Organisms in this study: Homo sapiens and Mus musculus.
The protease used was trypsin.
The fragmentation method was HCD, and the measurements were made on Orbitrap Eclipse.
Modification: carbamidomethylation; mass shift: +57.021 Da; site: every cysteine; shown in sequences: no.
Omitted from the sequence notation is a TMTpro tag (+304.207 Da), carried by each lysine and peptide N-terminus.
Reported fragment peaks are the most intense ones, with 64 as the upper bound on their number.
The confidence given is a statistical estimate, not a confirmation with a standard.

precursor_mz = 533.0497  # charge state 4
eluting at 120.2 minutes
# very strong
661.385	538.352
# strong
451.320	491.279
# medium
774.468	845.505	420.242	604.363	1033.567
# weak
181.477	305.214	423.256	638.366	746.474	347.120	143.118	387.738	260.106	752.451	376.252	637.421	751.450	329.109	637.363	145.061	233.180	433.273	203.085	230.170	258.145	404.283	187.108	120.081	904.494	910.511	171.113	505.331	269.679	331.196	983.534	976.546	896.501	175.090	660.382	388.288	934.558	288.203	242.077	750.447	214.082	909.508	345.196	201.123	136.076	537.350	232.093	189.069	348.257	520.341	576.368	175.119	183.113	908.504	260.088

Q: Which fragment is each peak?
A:
mz,ion
451.32,y1 +K
538.35,y2 +S
269.68,y2++
637.42,y3 +V
752.45,y4 +D
420.24,y5++ +S
896.50,y6 +G
983.53,y7 +S
376.25,b1 +A
491.28,b2 +D
604.36,b3 +I
661.39,b4 +G
774.47,b5 +I
845.51,b6 +A
976.55,b7 +M
1033.57,b8 +G
520.34,y2-H2O
348.26,a1
576.37,a3
746.47,a5
143.12,internal IG-CO
145.06,internal SG
171.11,internal IG
175.09,internal AM-CO
183.11,internal IS-H2O
187.11,internal VS
189.07,internal MG
201.12,internal IS
203.09,internal AM
214.08,internal SGS-H2O
232.09,internal SGS
242.08,internal GSD-H2O
258.15,internal GIS
260.09,internal GSD
260.11,internal AMG
347.12,internal SGSD
305.21,tag ion

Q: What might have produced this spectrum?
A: ADIGIAMGISGSDVSK, 0.99